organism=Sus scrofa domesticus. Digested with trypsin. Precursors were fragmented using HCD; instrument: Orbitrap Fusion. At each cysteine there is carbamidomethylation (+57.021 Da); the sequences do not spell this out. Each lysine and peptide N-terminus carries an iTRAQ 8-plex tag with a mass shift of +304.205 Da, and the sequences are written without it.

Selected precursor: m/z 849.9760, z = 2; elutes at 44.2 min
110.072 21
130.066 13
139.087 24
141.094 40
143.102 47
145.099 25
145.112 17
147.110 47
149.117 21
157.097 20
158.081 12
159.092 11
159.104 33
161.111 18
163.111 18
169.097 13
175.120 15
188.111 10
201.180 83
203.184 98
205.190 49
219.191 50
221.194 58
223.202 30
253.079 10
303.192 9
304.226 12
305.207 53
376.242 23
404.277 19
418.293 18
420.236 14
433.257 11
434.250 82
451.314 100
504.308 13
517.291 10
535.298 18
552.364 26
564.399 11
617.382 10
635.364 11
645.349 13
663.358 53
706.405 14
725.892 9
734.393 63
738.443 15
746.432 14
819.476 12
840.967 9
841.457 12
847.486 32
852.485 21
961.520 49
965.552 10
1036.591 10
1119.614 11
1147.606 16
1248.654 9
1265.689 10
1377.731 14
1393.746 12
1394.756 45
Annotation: y1 +K at 451.31 | y2 +T at 552.36 | y3 +W at 738.44 | y4 +N at 852.49 | y5 +L at 965.55 | y6 +A at 1036.59 | y8 +TQ at 1265.69 | b1 +E at 434.25 | b2 +T at 535.30 | b3 +Q at 663.36 | b4 +A at 734.39 | b5 +L at 847.49 | b6 +N at 961.52 | b7 +W at 1147.61 | b8 +T at 1248.65 | b2-H2O at 517.29 | b3-H2O at 645.35 | a3 at 635.36 | a4 at 706.41 | prec-H2O 2+ at 840.97 | prec-NH3 2+ at 841.46 | imm W at 159.09
Ranking:
1. ETQALNWTK (confident)
Formula: C62[13C]14H123N19[15N]2O22; Mass error: -11.0 ppm; Matched intensity: 35%; Measured neutral mass: 1697.937 Da; Stretches of unproven order: none